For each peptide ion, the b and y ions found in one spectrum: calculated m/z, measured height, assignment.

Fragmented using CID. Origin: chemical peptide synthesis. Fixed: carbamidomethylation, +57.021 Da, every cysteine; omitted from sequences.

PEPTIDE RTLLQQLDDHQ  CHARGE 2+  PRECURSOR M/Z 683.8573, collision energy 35
258.1561 | 16 = b2,
284.1353 | 139 = y2,
370.7243 | 9 = b6++,
371.2401 | 41 = b3,
399.1623 | 254 = y3,
427.2664 | 10 = b7++,
442.1989 | 4 = y7++,
484.3242 | 159 = b4,
514.1892 | 122 = y4,
542.2933 | 8 = b9++,
555.2829 | 13 = y9++,
605.8068 | 4 = y10++,
610.8228 | 1000 = b10++,
612.3828 | 249 = b5,
627.2733 | 112 = y5,
740.4413 | 175 = b6,
755.3318 | 53 = y6,
853.5254 | 262 = b7,
883.3904 | 36 = y7,
968.5524 | 911 = b8,
996.4745 | 51 = y8,
1083.5793 | 816 = b9,
1109.5586 | 18 = y9,
1210.6062 | 30 = y10,
1220.6382 | 243 = b10

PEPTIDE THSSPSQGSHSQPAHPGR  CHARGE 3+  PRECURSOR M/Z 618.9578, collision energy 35
175.1190 | 2 = y1,
207.0926 | 1 = b4++,
232.1404 | 2 = y2,
239.1139 | 170 = b2,
317.6746 | 4 = y6++,
326.1459 | 25 = b3,
329.1932 | 63 = y3,
413.1779 | 17 = b4,
425.2199 | 7 = y8++,
466.2521 | 18 = y4,
503.7205 | 16 = b10++,
510.2307 | 1 = b5,
537.2654 | 14 = y10++,
537.2892 | 14 = y5,
547.2365 | 12 = b11++,
565.7761 | 13 = y11++,
597.2627 | 16 = b6,
611.2658 | 21 = b12++,
634.3420 | 142 = y6,
673.3214 | 12 = y13++,
695.3107 | 8 = b14++,
721.8478 | 192 = y14++,
725.3213 | 9 = b7,
762.4006 | 16 = y7,
763.8402 | 42 = b15++,
765.3638 | 352 = y15++,
782.3428 | 8 = b8,
808.8798 | 1000 = y16++,
840.8773 | 17 = b17++,
849.4326 | 33 = y8,
869.3748 | 4 = b9,
986.4915 | 7 = y9,
1006.4337 | 2 = b10,
1073.5236 | 5 = y10,
1130.5449 | 4 = y11,
1442.6884 | 1 = y14

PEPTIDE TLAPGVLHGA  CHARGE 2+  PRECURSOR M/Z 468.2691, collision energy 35
147.0764 | 14 = y2,
215.1390 | 531 = b2,
277.1583 | 7 = y6++,
284.1353 | 14 = y3,
286.1761 | 483 = b3,
325.6847 | 139 = y7++,
361.2032 | 431 = y8++,
383.2289 | 49 = b4,
395.2345 | 101 = b8++,
397.2194 | 46 = y4,
417.7452 | 21 = y9++,
423.7452 | 444 = b9++,
440.2504 | 33 = b5,
496.2878 | 7 = y5,
539.3188 | 29 = b6,
553.3093 | 26 = y6,
650.3621 | 1000 = y7,
652.4028 | 12 = b7,
721.3992 | 676 = y8,
789.4617 | 26 = b8,
834.4832 | 7 = y9,
846.4832 | 16 = b9

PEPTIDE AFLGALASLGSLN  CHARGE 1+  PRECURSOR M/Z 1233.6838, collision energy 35
460.2554 | 38 = b5,
503.2824 | 17 = y5,
573.3395 | 105 = b6,
590.3144 | 306 = y6,
644.3766 | 281 = b7,
661.3515 | 341 = y7,
731.4086 | 292 = b8,
774.4356 | 203 = y8,
844.4927 | 906 = b9,
845.4727 | 139 = y9,
901.5142 | 439 = b10,
902.4942 | 225 = y10,
988.5462 | 654 = b11,
1015.5782 | 265 = y11,
1101.6302 | 1000 = b12

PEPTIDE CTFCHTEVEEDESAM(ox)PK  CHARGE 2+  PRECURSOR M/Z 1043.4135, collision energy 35
391.2010 | 164 = y3,
409.1540 | 149 = b3,
462.2381 | 106 = y4,
518.2048 | 335 = b8++,
526.2161 | 53 = y9++,
549.2701 | 313 = y5,
569.1847 | 90 = b4,
575.7502 | 25 = y10++,
640.2715 | 67 = y11++,
647.2474 | 122 = b10++,
678.3127 | 1000 = y6,
690.7954 | 76 = y12++,
706.2436 | 214 = b5,
769.2821 | 233 = b12++,
793.3397 | 376 = y7,
807.2913 | 388 = b6,
839.3401 | 485 = y14++,
848.3167 | 126 = b14++,
912.8744 | 401 = y15++,
922.3823 | 605 = y8,
936.3339 | 404 = b7,
963.3982 | 141 = y16++,
1051.4248 | 186 = y9,
1150.4933 | 724 = y10,
1164.4448 | 468 = b9,
1279.5359 | 371 = y11,
1293.4874 | 331 = b10,
1380.5835 | 686 = y12,
1408.5144 | 474 = b11,
1517.6425 | 209 = y13,
1537.5570 | 85 = b12,
1624.5890 | 65 = b13,
1677.6731 | 394 = y14,
1695.6261 | 116 = b14,
1842.6615 | 174 = b15

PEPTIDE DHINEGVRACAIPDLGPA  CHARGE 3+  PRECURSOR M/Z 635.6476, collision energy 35
187.1077 | 52 = y2,
244.1292 | 44 = y3,
253.0931 | 5 = b2,
305.1350 | 4 = b5++,
333.6457 | 4 = b6++,
357.2133 | 22 = y4,
366.1772 | 8 = b3,
383.1799 | 15 = b7++,
461.2305 | 12 = b8++,
472.2402 | 21 = y5,
480.2201 | 16 = b4,
569.2930 | 225 = y6,
576.7643 | 12 = b10++,
609.2627 | 33 = b5,
612.2830 | 78 = b11++,
620.3293 | 23 = y12++,
666.2842 | 8 = b6,
668.8250 | 603 = b12++,
682.3770 | 17 = y7,
713.3614 | 22 = y14++,
717.3513 | 19 = b13++,
753.4141 | 13 = y8,
765.3526 | 16 = b7,
770.3828 | 26 = y15++,
774.8648 | 123 = b14++,
831.4069 | 394 = b15++,
859.9176 | 1000 = b16++,
895.4543 | 8 = y17++,
908.4440 | 49 = b17++,
913.4448 | 9 = y9,
921.4537 | 4 = b8,
984.4819 | 6 = y10,
992.4908 | 2 = b9,
1140.5830 | 1 = y11,
1152.5215 | 1 = b10,
1223.5586 | 1 = b11,
1239.6514 | 1 = y12,
1296.6729 | 1 = y13,
1336.6427 | 15 = b12,
1433.6954 | 1 = b13

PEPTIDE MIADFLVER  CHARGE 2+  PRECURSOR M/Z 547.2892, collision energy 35
175.1190 | 12 = y1,
245.1318 | 215 = b2,
304.1616 | 57 = y2,
316.1689 | 52 = b3,
332.1949 | 1 = y5++,
403.2299 | 109 = y3,
425.2269 | 5 = y7++,
431.1959 | 61 = b4,
481.7689 | 17 = y8++,
516.3140 | 89 = y4,
578.2643 | 46 = b5,
663.3824 | 106 = y5,
691.3484 | 64 = b6,
778.4094 | 153 = y6,
790.4167 | 44 = b7,
849.4465 | 1000 = y7,
919.4594 | 27 = b8,
962.5306 | 64 = y8

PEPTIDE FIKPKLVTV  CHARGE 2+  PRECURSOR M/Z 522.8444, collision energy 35
219.1339 | 248 = y2,
261.1598 | 218 = b2,
280.1943 | 6 = y5++,
318.2024 | 93 = y3,
364.2469 | 12 = b6++,
389.2547 | 63 = b3,
392.7682 | 475 = y7++,
413.7811 | 93 = b7++,
431.2864 | 29 = y4,
449.3102 | 70 = y8++,
464.3049 | 508 = b8++,
486.3075 | 92 = b4,
559.3813 | 27 = y5,
614.4025 | 43 = b5,
656.4341 | 1000 = y6,
727.4865 | 78 = b6,
784.5291 | 571 = y7,
826.5549 | 401 = b7,
897.6132 | 13 = y8,
927.6026 | 55 = b8

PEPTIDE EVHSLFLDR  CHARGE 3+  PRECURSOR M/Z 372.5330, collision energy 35
145.5766 | 1 = y2++,
175.1190 | 30 = y1,
202.1186 | 161 = y3++,
227.1082 | 1 = b4++,
229.1183 | 3 = b2,
275.6528 | 139 = y4++,
283.6503 | 18 = b5++,
290.1459 | 469 = y2,
332.1949 | 2 = y5++,
357.1845 | 35 = b6++,
366.1772 | 3 = b3,
403.2299 | 1000 = y3,
413.7265 | 13 = b7++,
444.2403 | 6 = y7++,
453.2092 | 2 = b4,
471.2400 | 4 = b8++,
493.7745 | 1 = y8++,
550.2984 | 79 = y4,
566.2933 | 7 = b5,
663.3824 | 1 = y5,
713.3617 | 6 = b6,
750.4145 | 2 = y6,
826.4457 | 1 = b7,
887.4734 | 1 = y7

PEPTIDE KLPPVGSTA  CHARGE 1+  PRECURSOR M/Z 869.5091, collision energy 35
278.1347 | 2 = y3,
339.2391 | 2 = b3,
434.2245 | 9 = y5,
436.2918 | 4 = b4,
531.2773 | 29 = y6,
535.3602 | 12 = b5,
592.3817 | 31 = b6,
628.3301 | 1000 = y7,
679.4138 | 19 = b7,
741.4141 | 68 = y8,
780.4614 | 65 = b8